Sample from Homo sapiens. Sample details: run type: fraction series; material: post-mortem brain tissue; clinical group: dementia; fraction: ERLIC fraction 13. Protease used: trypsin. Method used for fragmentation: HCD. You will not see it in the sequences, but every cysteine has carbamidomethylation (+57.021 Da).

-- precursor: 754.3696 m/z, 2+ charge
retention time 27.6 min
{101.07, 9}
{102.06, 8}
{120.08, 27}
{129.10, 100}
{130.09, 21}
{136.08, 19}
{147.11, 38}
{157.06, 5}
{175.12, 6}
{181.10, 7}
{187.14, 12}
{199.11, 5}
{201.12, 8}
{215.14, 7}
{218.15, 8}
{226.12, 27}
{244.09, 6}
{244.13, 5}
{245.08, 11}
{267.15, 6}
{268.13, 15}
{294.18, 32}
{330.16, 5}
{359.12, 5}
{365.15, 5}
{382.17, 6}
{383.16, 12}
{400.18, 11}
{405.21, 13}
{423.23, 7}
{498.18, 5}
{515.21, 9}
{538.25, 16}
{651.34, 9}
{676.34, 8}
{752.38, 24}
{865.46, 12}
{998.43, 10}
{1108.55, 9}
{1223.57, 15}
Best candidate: (+42.01)-NKDDQITLDEFK [secure]
Elemental formula: C65H102N16O25; Explained intensity: 82%; Source protein: Visinin-like protein 1 (VSNL1, P62760); Location: 161-172; Taxon: Homo sapiens; Neutral mass: 1506.725 Da; Order not fixed by the main ion series: none
Annotation:
- Imm-Q, 101.07
- Imm-E, 102.06
- Imm-F, 120.08
- y1-H2O, 129.10
- y1-NH3, 130.09
- y1, 147.11
- b1, 157.06
- int. IT-CO, 187.14
- int. IT, 215.14
- int. DQ, 244.09
- int. KD, 244.13
- int. DE, 245.08
- b2-H2O, 267.15
- b2-NH3, 268.13
- y2, 294.18
- int. TLD, 330.16
- b3-H2O, 382.17
- b3-NH3, 383.16
- b3, 400.18
- y3-H2O, 405.21
- y3, 423.23
- b4-NH3, 498.18
- b4, 515.21
- y4, 538.25
- y5, 651.34
- y11++, 676.34
- y6, 752.38
- y7, 865.46
- y9, 1108.55
- y10, 1223.57